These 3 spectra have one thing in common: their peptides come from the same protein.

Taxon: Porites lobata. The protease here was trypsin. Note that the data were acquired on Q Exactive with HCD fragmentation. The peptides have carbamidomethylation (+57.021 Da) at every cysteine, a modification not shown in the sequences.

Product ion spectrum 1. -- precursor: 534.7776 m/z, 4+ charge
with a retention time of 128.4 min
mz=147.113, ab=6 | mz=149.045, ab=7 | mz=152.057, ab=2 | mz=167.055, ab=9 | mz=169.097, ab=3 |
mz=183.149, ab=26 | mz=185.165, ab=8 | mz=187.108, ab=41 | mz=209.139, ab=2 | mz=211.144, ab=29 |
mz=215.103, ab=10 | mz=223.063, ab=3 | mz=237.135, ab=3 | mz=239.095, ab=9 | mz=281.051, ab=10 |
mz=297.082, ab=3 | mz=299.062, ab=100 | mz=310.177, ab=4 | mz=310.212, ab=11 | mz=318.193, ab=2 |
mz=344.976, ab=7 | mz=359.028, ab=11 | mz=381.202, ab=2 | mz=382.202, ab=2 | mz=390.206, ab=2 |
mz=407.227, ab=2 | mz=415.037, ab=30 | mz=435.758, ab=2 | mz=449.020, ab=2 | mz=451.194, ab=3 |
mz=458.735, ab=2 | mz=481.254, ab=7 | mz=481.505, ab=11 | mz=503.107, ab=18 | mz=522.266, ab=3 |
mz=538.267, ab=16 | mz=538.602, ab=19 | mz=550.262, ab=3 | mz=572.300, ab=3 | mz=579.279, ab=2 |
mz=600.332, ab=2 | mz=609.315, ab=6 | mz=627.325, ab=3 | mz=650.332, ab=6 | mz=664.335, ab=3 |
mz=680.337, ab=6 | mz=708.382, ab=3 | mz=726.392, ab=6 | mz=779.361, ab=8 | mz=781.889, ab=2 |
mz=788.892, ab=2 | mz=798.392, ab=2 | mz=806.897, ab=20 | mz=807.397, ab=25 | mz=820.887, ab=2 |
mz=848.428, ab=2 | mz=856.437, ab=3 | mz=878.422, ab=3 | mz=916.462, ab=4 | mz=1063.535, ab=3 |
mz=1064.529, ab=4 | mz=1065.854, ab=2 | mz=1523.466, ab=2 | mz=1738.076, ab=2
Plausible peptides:
* DVPLVPTDHVFHVNQQYK (confidence 99%)
Peak assignments:
147.113: y1
187.108: a2
215.103: b2
310.177: y2
310.212: VPL internal
390.206: y6^2
407.227: b4-H2O
451.194: PTDH internal
458.735: y7^2
481.254: y16^4
481.505: y16^4 M+1
538.267: y13^3
538.602: y13^3 M+1
550.262: PTDHV internal
650.332: y10^2
680.337: y5
798.392: y13-NH3^2
806.897: y13^2
807.397: y13^2 M+1
856.437: y14^2
916.462: y7
1063.535: y8
1064.529: y8 M+1

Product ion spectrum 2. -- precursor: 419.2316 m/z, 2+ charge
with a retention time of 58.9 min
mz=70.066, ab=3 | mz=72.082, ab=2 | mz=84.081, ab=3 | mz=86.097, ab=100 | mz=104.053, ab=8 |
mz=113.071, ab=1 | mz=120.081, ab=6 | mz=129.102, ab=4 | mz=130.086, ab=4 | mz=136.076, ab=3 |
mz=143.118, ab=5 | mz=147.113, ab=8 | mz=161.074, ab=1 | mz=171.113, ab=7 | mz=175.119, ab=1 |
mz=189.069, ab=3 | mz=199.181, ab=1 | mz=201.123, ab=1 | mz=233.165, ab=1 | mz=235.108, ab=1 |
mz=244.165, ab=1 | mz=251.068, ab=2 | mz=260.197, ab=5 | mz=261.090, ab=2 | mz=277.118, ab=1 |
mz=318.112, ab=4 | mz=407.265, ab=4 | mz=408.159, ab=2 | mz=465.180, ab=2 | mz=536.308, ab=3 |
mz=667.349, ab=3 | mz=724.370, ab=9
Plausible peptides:
* LGMEFLK (confidence 99%)
Peak assignments:
84.081: K-NH3 immonium
86.097: L/I immonium
104.053: M immonium
120.081: F immonium
129.102: y1-H2O
130.086: y1-NH3
143.118: a2
147.113: y1
161.074: GM-CO internal
171.113: b2
189.069: GM internal
260.197: y2
261.090: ME internal
277.118: EF internal
318.112: GME internal
407.265: y3
408.159: MEF internal
465.180: GMEF internal
536.308: y4
667.349: y5
724.370: y6

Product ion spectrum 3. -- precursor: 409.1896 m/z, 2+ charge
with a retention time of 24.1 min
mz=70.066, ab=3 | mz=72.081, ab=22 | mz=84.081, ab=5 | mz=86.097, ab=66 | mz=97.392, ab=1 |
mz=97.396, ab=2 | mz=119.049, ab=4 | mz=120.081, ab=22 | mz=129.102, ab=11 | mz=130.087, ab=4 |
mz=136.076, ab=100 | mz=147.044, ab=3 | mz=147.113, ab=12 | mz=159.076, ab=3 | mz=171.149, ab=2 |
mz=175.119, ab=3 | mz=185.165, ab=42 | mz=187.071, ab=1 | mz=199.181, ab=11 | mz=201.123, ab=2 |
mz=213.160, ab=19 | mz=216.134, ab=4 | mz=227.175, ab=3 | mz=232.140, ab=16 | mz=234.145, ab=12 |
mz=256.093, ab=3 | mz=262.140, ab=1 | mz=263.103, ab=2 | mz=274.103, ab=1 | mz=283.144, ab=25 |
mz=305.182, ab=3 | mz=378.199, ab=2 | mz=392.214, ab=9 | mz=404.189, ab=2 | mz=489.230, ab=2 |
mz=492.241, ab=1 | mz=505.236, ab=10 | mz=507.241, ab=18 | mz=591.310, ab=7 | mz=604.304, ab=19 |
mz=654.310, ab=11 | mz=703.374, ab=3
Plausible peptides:
* YFDSASK (confidence 99%)
Peak assignments:
84.081: K-NH3 immonium
120.081: F immonium
129.102: y1-H2O
130.087: y1-NH3
136.076: Y immonium
147.113: y1
159.076: SA internal
216.134: y2-H2O
234.145: y2
256.093: DSA-H2O internal
263.103: FD internal
274.103: DSA internal
283.144: a2
305.182: y3
392.214: y4
489.230: y5-H2O
507.241: y5
654.310: y6
Another precursor seems to contribute: IVVTGDGR, 2+, precursor 408.73. Ions: y1 175.119, b2 213.160, y2 232.140, y4 404.189, y5 505.236, y6 604.304, y7 703.374

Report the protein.
aspartate transaminase (PLOB_00016960, A0ABN8R983).

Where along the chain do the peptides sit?
DVPLVPTDHVFHVNQQYK (9-26), LGMEFLK (118-124), YFDSASK (161-167).

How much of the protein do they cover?
Of the 306 residues in the protein, the peptides cover 32, or 10%.